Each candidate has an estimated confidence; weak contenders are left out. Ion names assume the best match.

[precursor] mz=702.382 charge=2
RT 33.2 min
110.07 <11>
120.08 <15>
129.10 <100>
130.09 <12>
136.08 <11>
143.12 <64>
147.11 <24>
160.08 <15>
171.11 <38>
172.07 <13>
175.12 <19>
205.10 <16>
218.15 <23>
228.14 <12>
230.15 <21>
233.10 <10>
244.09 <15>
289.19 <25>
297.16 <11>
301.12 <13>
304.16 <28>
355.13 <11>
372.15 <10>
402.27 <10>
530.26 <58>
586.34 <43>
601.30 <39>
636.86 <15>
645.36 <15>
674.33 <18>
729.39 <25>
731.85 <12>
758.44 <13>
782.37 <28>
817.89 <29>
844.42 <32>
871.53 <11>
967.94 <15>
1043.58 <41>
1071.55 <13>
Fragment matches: y1-H2O 129.10 | y11++ 586.34 | y10 1043.58 | y3 289.19 | y1 147.11 | y2 218.15 | a2 205.10 | y12++ 636.86 | y6 645.36 | y7 758.44 | y1-NH3 130.09 | y8 871.53 | b2 233.10 | y4 402.27
Putative peptide: MTKGDLINEIAAK (prob. 0.99)
Molecular formula: C60H106N16O20S | Monoisotopic mass: 1402.7490 Da | Share of listed intensity explained: 38% | Backbone bonds with an ion: 10 of 12 | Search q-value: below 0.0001 | Observed mass: 1402.749 Da | Order not shown by the fragments: G4-D5, N8-E9

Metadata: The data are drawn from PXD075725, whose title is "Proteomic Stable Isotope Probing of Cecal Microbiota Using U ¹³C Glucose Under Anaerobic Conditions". Experimental condition: organism: mouse cecal microbiota; treatment: 100% U-13C glucose labelling; medium: deoxygenated M9 medium with 0.3 g/L sodium thioglycolate; setting: anaerobic incubation. Proteolysis was carried out with trypsin. Fragment spectra were generated by HCD and measured on Orbitrap Fusion Lumos.